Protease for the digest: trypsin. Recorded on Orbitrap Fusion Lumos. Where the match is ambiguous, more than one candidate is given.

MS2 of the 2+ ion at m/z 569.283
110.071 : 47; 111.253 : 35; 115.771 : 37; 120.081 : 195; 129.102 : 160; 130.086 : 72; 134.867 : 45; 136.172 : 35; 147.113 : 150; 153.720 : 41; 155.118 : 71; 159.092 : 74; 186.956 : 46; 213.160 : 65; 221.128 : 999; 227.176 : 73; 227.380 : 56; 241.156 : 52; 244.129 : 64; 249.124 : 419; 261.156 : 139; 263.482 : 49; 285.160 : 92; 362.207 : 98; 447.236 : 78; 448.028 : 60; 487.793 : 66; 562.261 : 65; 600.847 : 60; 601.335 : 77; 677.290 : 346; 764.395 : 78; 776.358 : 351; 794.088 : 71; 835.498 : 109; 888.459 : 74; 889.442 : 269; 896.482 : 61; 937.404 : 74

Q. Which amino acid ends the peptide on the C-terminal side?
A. Lysine, K.

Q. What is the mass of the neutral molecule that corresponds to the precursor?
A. 1136.551 Da = 2 × (m/z − 1.00728).

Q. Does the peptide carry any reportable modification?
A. Reportable modification: yes; deamidation on N5.

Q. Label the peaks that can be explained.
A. 120.08 -> immonium F | 129.10 -> y1-H2O | 130.09 -> y1-NH3 | 147.11 -> y1 | 159.09 -> immonium W | 213.16 -> int. LV | 221.13 -> a2 | 244.13 -> y2-NH3 | 249.12 -> b2 | 261.16 -> y2 | 362.21 -> b3 | 447.24 -> y3 | 562.26 -> y4 | 677.29 -> y5 | 776.36 -> y6 | 889.44 -> y7

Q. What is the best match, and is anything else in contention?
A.
1) TFLVN(deam)DWNK 99%

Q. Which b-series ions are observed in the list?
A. b2 and b3.

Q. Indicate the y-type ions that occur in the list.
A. y1, y2, y3, y4, y5, y6 and y7.

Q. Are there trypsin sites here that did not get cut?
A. No.